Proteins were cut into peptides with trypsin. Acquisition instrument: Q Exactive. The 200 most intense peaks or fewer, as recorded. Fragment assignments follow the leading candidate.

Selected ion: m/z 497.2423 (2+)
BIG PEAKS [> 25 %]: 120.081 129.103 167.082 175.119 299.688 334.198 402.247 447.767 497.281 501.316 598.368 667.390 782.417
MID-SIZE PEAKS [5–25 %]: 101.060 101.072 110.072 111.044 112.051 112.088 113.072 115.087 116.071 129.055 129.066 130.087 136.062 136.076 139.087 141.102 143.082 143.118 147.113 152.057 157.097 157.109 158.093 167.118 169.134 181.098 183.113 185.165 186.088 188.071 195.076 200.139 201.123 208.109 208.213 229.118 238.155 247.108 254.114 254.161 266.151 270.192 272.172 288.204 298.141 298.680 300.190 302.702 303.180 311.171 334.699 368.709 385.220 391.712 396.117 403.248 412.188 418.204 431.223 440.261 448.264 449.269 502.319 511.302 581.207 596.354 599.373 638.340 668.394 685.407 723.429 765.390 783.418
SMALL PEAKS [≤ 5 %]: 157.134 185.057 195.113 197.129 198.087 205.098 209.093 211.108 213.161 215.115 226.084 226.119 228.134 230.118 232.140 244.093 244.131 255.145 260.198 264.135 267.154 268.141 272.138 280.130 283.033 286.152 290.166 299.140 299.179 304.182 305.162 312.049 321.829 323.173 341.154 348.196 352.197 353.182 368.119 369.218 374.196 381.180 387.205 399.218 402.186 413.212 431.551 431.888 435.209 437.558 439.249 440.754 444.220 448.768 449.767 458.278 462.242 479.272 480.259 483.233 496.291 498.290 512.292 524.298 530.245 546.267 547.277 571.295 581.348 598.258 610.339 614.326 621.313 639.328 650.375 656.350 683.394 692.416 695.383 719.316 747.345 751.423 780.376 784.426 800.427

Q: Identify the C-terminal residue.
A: It is arginine (R).

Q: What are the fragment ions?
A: 598.368 -> y_5; 175.119 -> y_1; 402.247 -> y_3; 782.417 -> y_7-H3PO4; 501.316 -> y_4; 299.688 -> y_5^2+; 334.198 -> y_6-H3PO4^2+; 667.390 -> y_6-H3PO4; 201.123 -> a_2; 783.418 -> y_7-H3PO4 isotope; 599.373 -> y_5 isotope; 229.118 -> b_2; 112.088 -> imm(R-NH3); 391.712 -> y_7-H3PO4^2+; 169.134 -> internal-PV-CO; 288.204 -> y_2; 298.141 -> b_3-H3PO4; 158.093 -> y_1-NH3; 385.220 -> y_3-NH3; 403.248 -> y_3 isotope; 502.319 -> y_4 isotope; 668.394 -> y_6-H3PO4 isotope; 200.139 -> internal-NI-CO; 270.192 -> y_2-H2O; 300.190 -> y_5^2+ isotope; 334.699 -> y_6-H3PO4^2+ isotope; 311.171 -> internal-PVN; 396.117 -> b_3; 157.109 -> y_1-H2O; 228.134 -> internal-NI; 197.129 -> internal-PV; 211.108 -> b_2-H2O; 283.033 -> internal-DS[Phospho]; 368.119 -> a_3; 784.426 -> y_7-H3PO4 2nd isotope

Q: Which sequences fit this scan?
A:
  LDS[Phospho]PVNIR	secure

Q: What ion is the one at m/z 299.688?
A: At m/z 299.688: y_5^2+, corresponding to the last 5 residues (PVNIR), charge 2+.

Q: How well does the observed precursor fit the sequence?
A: A theoretical m/z of 497.2419 puts the error at +0.8 ppm.

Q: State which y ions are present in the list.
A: y1, y2, y3, y4 and y5.

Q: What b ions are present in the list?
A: b2 and b3.